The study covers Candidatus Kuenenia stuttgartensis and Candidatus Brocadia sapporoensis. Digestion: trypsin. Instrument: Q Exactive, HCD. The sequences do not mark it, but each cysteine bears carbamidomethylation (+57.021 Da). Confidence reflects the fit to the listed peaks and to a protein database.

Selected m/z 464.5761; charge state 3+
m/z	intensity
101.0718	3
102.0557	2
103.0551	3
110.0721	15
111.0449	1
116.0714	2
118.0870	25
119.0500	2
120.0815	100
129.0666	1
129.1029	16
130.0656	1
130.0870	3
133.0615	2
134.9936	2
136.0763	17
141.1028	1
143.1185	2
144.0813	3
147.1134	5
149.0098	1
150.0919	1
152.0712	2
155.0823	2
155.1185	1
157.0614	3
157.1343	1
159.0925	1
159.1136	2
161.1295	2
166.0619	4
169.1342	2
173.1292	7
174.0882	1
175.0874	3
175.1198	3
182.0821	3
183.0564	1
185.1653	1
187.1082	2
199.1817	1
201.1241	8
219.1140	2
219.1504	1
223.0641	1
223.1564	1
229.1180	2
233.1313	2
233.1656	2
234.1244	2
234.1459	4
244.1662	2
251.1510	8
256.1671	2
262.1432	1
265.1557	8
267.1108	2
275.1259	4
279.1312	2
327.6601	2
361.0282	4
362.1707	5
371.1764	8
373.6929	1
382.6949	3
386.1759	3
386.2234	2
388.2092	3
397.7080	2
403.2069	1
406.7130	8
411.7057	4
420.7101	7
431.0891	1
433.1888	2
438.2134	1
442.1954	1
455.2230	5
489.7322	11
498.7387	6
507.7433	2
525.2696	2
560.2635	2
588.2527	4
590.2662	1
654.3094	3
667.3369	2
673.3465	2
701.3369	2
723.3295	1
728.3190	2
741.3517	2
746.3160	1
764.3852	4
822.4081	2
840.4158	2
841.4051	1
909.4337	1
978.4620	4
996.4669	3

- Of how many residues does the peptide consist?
  Peptide length = 12 residues.

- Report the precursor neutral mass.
  Evaluating 3 × (m/z − 1.00728) gives 1390.706 Da.

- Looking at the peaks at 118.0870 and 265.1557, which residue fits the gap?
  The observed gap, 147.0687, agrees with the residue mass of phenylalanine (F), 147.0684.

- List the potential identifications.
  IHHHESVSSLFV
Estimated confidence: 99%
Runners-up: n/a

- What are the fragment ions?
  102.0557  imm E
110.0721  imm H
118.0870  y(1)
120.0815  imm F
159.1136  int(SV-CO)
173.1292  int(SL-CO)
187.1082  int(SV)
201.1241  int(SL)
223.1564  a(2)
251.1510  b(2)
265.1557  y(2)
267.1108  int(HE)
275.1259  int(HH)
327.6601  b(5)++
362.1707  b(6)-H2O++
371.1764  b(6)++
388.2092  b(3)
411.7057  b(7)-H2O++
420.7101  b(7)++
455.2230  b(8)-H2O++
498.7387  b(9)-H2O++
507.7433  b(9)++
525.2696  b(4)
654.3094  b(5)
723.3295  b(6)-H2O
741.3517  b(6)
822.4081  b(7)-H2O
840.4158  b(7)
909.4337  b(8)-H2O
996.4669  b(9)-H2O